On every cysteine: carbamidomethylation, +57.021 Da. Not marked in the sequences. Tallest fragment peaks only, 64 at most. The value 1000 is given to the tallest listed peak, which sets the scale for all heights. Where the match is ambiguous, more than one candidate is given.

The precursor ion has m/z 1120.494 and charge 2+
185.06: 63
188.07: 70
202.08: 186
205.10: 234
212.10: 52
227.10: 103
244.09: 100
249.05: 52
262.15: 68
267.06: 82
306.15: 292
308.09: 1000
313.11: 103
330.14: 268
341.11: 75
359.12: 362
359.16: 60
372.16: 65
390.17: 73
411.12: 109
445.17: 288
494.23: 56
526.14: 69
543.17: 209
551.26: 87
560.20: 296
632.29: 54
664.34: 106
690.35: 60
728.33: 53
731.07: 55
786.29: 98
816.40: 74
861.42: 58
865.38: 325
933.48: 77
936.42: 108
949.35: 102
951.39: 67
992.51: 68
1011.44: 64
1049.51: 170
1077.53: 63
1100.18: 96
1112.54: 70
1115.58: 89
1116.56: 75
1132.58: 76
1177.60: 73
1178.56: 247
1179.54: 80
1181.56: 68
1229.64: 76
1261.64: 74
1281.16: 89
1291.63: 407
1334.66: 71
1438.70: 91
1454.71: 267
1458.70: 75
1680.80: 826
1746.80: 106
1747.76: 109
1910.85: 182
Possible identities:
1) SNQDDPEYLELAHYATSTW | 0.99
Mods: none
Elemental formula: C99H138N24O36
Matched intensity: 60%
Cleavages seen: 14 of 18
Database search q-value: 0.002
Species: Ixodes scapularis
Measured neutral mass: 2238.973 Da
Termini: one end was not made by the enzyme
Order not shown by the fragments: S1-N2, P6-E7, Y14-A15, T16-S17
Peaks accounted for: y14 1680.80 | y11 1291.63 | int(QDD) 359.12 | y7 865.38 | b5 560.20 | y2 306.15 | b4 445.17 | b3 330.14 | y12 1454.71 | y10 1178.56 | y1 205.10 | b5-NH3 543.17 | b2 202.08 | y16 1910.85 | y9 1049.51 | y8 936.42 | int(PE) 227.10 | b3-NH3 313.11 | b8 949.35 | int(QD) 244.09 | b7 786.29 | int(PEY) 390.17 | int(PEY-H2O) 372.16 | y17-NH3²⁺ 1011.44 | b2-NH3 185.06 | y4 494.23 | int(PEYLE) 632.29 | y6 728.33

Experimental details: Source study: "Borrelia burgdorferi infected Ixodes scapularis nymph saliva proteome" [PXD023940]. enzyme=trypsin. Spectra were acquired on Q Exactive.